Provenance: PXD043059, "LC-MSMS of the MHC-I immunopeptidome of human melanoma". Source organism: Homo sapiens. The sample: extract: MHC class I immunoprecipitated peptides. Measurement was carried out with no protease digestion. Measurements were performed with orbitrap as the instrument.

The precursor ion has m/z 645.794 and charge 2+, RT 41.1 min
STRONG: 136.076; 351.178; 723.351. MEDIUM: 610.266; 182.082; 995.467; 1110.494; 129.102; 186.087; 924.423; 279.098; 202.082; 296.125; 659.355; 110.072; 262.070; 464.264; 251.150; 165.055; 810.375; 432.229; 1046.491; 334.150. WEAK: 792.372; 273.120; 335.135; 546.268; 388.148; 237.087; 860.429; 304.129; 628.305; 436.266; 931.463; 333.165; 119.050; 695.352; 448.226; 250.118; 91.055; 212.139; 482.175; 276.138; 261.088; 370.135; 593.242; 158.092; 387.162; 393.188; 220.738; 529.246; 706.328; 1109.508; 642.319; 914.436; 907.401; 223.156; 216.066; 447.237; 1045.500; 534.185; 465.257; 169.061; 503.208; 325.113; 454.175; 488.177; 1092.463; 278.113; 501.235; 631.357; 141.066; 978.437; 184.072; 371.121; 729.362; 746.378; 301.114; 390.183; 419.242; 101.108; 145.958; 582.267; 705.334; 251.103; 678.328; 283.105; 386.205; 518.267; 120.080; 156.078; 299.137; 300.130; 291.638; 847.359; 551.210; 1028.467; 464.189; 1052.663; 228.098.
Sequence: KM[+15.9949]NGYISNANY - 0.99
Mods: oxidation on M2; Bond coverage: 8 of 10; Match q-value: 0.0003; Source protein: DNA mismatch repair protein Mlh1 (MLH1, P40692); Precursor neutral mass: 1289.573 Da
Peak assignments: 101.108 is a1; 136.076 is imm(Y); 158.092 is NA-CO internal; 182.082 is y1; 184.072 is SN-H2O internal; 186.087 is NA internal; 202.082 is SN internal; 212.139 is b2-CH4SO; 273.120 is SNA internal; 276.138 is b2; 278.113 is y2-H2O; 279.098 is y2-NH3; 296.125 is y2; 300.130 is NAN internal; 335.135 is NGY internal; 386.205 is ISNA internal; 387.162 is SNAN internal; 390.183 is b3; 482.175 is M[+15.9949]NGY internal; 546.268 is b5-CH4SO; 551.210 is y5-NH3; 593.242 is b5-NH3; 610.266 is b5; 659.355 is b6-CH4SO; 695.352 is a6; 705.334 is b6-H2O; 706.328 is b6-NH3; 723.351 is b6; 792.372 is b7-H2O; 810.375 is b7; 860.429 is b8-CH4SO; 907.401 is b8-NH3; 924.423 is b8; 931.463 is b9-CH4SO; 978.437 is b9-NH3; 995.467 is b9; 1109.508 is b10